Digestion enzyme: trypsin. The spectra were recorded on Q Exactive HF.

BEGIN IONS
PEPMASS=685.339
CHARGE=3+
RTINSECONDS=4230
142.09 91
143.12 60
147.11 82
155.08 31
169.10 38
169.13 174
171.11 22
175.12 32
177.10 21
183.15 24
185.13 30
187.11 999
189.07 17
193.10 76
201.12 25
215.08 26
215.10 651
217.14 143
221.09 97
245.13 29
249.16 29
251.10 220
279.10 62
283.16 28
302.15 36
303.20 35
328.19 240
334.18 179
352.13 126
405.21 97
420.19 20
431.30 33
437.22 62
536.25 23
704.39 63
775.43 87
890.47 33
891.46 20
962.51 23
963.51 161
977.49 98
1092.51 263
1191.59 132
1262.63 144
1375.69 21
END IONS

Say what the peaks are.
147.11	y1+ +K
303.20	y3+ +GV
431.30	y4+ +K
704.39	y7+ +GSE
775.43	y8+ +A
890.47	y9+ +D
977.49	y10+ +S
1092.51	y11+ +D
1191.59	y12+ +V
1262.63	y13+ +A
215.10	b2+ +DV
328.19	b3+ +L
437.22	y9-NH3++
187.11	a2+
143.12	int(AV-CO)
171.11	int(AV)
185.13	int(LA)
189.07	int(MG)
193.10	int(GY-CO)
217.14	int(LM-CO)
221.09	int(GY)
245.13	int(LM)
302.15	int(LMG)
334.18	int(GYL)
352.13	int(MGY)
405.21	int(GYLA)

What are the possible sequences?
DVLMGYLAVDSDAGSEKGVK
Reliability: 0.99

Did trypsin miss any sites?
1, C-terminal to K17.